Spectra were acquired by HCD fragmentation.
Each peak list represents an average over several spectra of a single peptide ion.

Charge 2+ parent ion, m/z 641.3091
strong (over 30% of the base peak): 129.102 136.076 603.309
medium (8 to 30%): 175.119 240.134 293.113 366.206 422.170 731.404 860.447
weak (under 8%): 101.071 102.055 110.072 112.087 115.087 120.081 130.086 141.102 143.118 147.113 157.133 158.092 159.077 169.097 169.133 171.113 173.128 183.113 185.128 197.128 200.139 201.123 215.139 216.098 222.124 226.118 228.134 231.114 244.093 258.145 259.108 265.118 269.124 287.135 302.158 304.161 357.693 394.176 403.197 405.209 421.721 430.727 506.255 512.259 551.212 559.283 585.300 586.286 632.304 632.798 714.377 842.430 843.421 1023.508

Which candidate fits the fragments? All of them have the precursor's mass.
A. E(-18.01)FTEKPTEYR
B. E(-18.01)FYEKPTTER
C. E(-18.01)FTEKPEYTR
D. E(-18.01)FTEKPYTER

B, namely E(-18.01)FYEKPTTER.

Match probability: 99%
Peaks accounted for: 102.06 imm. E; 112.09 imm. R-NH3; 120.08 imm. F; 136.08 imm. Y; 158.09 y1-NH3+; 175.12 y1+; 231.11 a2+; 240.13 internal-EK-H2O; 258.15 internal-EK; 259.11 b2+; 265.12 internal-YE-CO; 287.14 y2-NH3+; 293.11 internal-YE; 302.16 y5++; 304.16 y2+; 357.69 y6-NH3++; 366.21 y6++; 394.18 a3+; 405.21 y3+; 421.72 y7-H2O++; 422.17 b3+; 430.73 y7++; 506.26 y4+; 512.26 y8++; 551.21 b4+; 585.30 y5-H2O+; 586.29 y5-NH3+; 603.31 y5+; 632.30 parent-H2O++; 632.80 parent-NH3++; 714.38 y6-NH3+; 731.40 y6+; 842.43 y7-H2O+; 843.42 y7-NH3+; 860.45 y7+; 1023.51 y8+